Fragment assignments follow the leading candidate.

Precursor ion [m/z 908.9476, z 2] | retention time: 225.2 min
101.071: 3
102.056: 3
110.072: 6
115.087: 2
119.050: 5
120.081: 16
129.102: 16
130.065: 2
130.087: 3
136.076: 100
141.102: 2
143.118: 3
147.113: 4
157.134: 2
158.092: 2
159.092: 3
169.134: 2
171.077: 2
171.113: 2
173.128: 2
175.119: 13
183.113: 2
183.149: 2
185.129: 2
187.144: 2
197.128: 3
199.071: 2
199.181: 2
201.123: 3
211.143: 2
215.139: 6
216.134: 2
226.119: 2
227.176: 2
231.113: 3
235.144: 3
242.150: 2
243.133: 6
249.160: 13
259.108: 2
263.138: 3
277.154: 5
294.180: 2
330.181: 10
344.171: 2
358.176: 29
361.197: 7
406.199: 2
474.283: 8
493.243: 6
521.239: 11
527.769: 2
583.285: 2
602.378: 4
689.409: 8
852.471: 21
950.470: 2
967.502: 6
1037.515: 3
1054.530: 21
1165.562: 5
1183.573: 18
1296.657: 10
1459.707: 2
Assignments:
- 136.076: imm Y
- 358.176: b3
- 852.471: y6
- 1054.530: y8
- 1183.573: y9
- 120.081: imm F
- 175.119: y1
- 249.160: int(YL-CO)
- 521.239: b4
- 330.181: a3
- 1296.657: y10
- 689.409: y5
- 474.283: y3
- 361.197: y2
- 243.133: int(LE)
- 967.502: y7
- 215.139: int(LE-CO)
- 493.243: a4
- 277.154: int(YL)
- 1165.562: y9-H2O
- 602.378: y4
- 159.092: imm W
- 101.071: imm Q
- 263.138: int(VY)
- 235.144: int(VY-CO)
- 102.056: imm E
- 231.113: a2
- 216.134: int(SK)
- 583.285: y9-H2O++
- 344.171: y2-NH3
- 406.199: int(YLE)
- 527.769: y8++
- 259.108: b2
- 158.092: y1-NH3
- 950.470: y7-NH3
Best hit: (pyro)-QFVYLESDYSKLWR
Estimated confidence: 99%
Alternatives: -
Mods: cyclisation to pyroglutamate on the N-terminus
Chemical formula: C87H121N19O24
Calculated mass: 1815.8832 Da
Intensity explained: 81%
Bonds covered: 12 of 13
Protein match: Prolyl endopeptidase FAP (FAP, Q12884)
Residues: 110-123
Species: Homo sapiens
Order not fixed by the main ion series: Q1-F2

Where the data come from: The analysed material came from Homo sapiens. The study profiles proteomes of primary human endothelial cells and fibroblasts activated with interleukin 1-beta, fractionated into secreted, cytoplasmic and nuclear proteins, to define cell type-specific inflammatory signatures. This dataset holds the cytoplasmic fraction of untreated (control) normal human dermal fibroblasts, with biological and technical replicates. Sample details: material: primary fibroblasts; treatment: untreated control; extract: cytoplasmic fraction; method: LC-MS/MS data-dependent, Q Exactive, label-free. The digest was prepared with trypsin. Fragmentation used: HCD.